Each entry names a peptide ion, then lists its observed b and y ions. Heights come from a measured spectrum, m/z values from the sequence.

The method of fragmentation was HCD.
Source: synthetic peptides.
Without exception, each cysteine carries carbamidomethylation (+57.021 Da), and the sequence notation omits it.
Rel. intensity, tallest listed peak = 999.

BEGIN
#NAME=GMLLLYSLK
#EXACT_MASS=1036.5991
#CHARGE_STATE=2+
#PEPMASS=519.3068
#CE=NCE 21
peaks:
147.1128 (38) "y1"
189.0692 (388) "b2"
260.1969 (26) "y2"
302.1533 (557) "b3"
312.1918 (3) "y5^2+"
347.2289 (128) "y3"
368.7338 (6) "y6^2+"
415.2374 (225) "b4"
425.2758 (413) "y7^2+"
490.7961 (35) "y8^2+"
510.2922 (468) "y4"
528.3214 (132) "b5"
623.3763 (827) "y5"
691.3848 (37) "b6"
736.4603 (999) "y6"
778.4167 (11) "b7"
849.5444 (911) "y7"
891.5009 (5) "b8"
END

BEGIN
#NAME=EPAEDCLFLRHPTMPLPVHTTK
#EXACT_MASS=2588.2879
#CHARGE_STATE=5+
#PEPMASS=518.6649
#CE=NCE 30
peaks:
147.1128 (161) "y1"
243.6372 (113) "y4^2+"
248.1605 (38) "y2"
298.1397 (12) "b3"
341.6978 (319) "y6^2+"
349.2082 (111) "y3"
407.8935 (129) "y11^3+"
446.7662 (112) "y8^2+"
486.2671 (304) "y4"
512.2864 (79) "y9^2+"
585.3355 (108) "y5"
592.3310 (59) "y15^3+"
611.3367 (16) "y11^2+"
682.3882 (999) "y6"
684.8219 (45) "b11^2+"
721.7115 (67) "y18^3+"
764.7258 (18) "y19^3+"
795.4723 (21) "y7"
887.9929 (22) "y15^2+"
892.5251 (182) "y8"
1023.5656 (22) "y9"
END

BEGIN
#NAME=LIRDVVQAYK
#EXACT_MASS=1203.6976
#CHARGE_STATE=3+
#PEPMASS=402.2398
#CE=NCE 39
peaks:
147.1128 (562) "y1"
227.1754 (47) "b2"
249.6554 (171) "b4^2+"
310.1761 (333) "y2"
381.2133 (139) "y3"
383.2765 (69) "b3"
498.3035 (999) "b4"
509.2718 (97) "y4"
597.3719 (398) "b5"
608.3402 (29) "y5"
696.4403 (76) "b6"
824.4988 (21) "b7"
END

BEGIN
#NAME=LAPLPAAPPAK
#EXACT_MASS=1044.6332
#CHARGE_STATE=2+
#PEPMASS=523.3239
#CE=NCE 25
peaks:
147.1128 (110) "y1"
185.1284 (176) "b2"
218.1499 (27) "y2"
242.1499 (15) "y5^2+"
282.1812 (155) "b3"
326.1949 (799) "y7^2+"
382.7369 (37) "y8^2+"
395.2653 (78) "b4"
412.2554 (90) "y4"
431.2633 (999) "y9^2+"
466.7818 (77) "y10^2+"
483.2926 (18) "y5"
554.3297 (18) "y6"
651.3824 (959) "y7"
764.4665 (32) "y8"
861.5193 (218) "y9"
END

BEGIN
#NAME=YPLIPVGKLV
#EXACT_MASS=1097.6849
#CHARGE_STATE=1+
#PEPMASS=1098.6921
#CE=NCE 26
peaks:
261.1234 (14) "b2"
359.2653 (15) "y3"
374.2074 (101) "b3"
416.2867 (41) "y4"
487.2915 (151) "b4"
584.3442 (21) "b5"
612.4079 (999) "y6"
683.4127 (105) "b6"
725.4920 (98) "y7"
740.4341 (53) "b7"
838.5760 (20) "y8"
868.5291 (227) "b8"
935.6288 (40) "y9"
981.6132 (279) "b9"
END

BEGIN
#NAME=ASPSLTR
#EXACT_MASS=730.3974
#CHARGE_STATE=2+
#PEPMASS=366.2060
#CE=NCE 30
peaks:
159.0764 (180) "b2"
175.1190 (551) "y1"
276.1666 (71) "y2"
287.1714 (999) "y5^2+"
389.2507 (252) "y3"
476.2827 (914) "y4"
573.3355 (734) "y5"
END

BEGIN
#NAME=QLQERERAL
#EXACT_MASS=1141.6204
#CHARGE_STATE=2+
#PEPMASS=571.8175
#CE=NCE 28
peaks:
132.1019 (107) "y1"
203.1390 (128) "y2"
242.1499 (223) "b2"
322.6956 (386) "y5^2+"
359.2401 (578) "y3"
370.2085 (103) "b3"
451.2462 (120) "y7^2+"
470.7516 (999) "b7^2+"
488.2827 (267) "y4"
499.2511 (172) "b4"
506.2701 (638) "b8^2+"
507.7882 (185) "y8^2+"
644.3839 (330) "y5"
784.3948 (430) "b6"
901.4850 (111) "y7"
END

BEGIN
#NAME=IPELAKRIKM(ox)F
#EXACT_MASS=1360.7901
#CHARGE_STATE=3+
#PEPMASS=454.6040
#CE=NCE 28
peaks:
166.0863 (59) "y1"
211.1441 (18) "b2"
313.1216 (25) "y2"
340.1867 (23) "b3"
419.7520 (3) "y6^2+"
441.2166 (5) "y3"
455.2706 (49) "y7^2+"
511.8126 (79) "y8^2+"
525.3452 (6) "b9^2+"
554.3007 (5) "y4"
576.3339 (171) "y9^2+"
598.8629 (2) "b10^2+"
624.8603 (999) "y10^2+"
710.4018 (7) "y5"
838.4968 (8) "y6"
909.5339 (11) "y7"
1022.6179 (13) "y8"
1151.6605 (3) "y9"
END

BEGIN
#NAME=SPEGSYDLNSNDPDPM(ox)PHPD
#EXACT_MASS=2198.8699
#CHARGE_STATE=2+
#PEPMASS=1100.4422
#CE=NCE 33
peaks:
185.0921 (270) "b2"
231.0975 (225) "y2"
314.1347 (116) "b3"
371.1561 (182) "b4"
458.1881 (121) "b5"
465.2092 (440) "y4"
621.2515 (101) "b6"
709.2974 (999) "y6"
736.2784 (312) "b7"
849.3625 (94) "b8"
921.3771 (511) "y8"
1036.4041 (66) "y9"
1150.4470 (67) "y10"
1237.4790 (103) "y11"
1279.5073 (101) "b12"
1351.5220 (103) "y12"
1491.5870 (48) "b14"
1579.6329 (61) "y14"
END

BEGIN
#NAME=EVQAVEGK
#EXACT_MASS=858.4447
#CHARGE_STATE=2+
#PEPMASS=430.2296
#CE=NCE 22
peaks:
147.1128 (126) "y1"
204.1343 (393) "y2"
229.1183 (107) "b2"
316.1741 (279) "y6^2+"
333.1768 (742) "y3"
432.2453 (606) "y4"
503.2824 (999) "y5"
631.3409 (738) "y6"
END

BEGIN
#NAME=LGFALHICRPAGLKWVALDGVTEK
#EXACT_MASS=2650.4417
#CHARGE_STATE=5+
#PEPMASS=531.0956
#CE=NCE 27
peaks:
147.1128 (236) "y1"
171.1128 (623) "b2"
377.2031 (271) "y3"
389.2148 (123) "b10^3+"
389.2183 (123) "b4"
533.2930 (512) "y5"
574.3204 (115) "b15^3+"
607.3433 (94) "b16^3+"
631.0223 (191) "b17^3+"
634.0085 (163) "y17^3+"
639.3613 (129) "b6"
647.3479 (123) "b12^2+"
648.3199 (999) "y6"
671.7032 (264) "y18^3+"
717.3895 (491) "y19^3+"
755.0842 (154) "y20^3+"
761.4039 (690) "y7"
778.7632 (195) "y21^3+"
792.4432 (135) "y15^2+"
832.4411 (960) "y8"
931.5095 (208) "y9"
END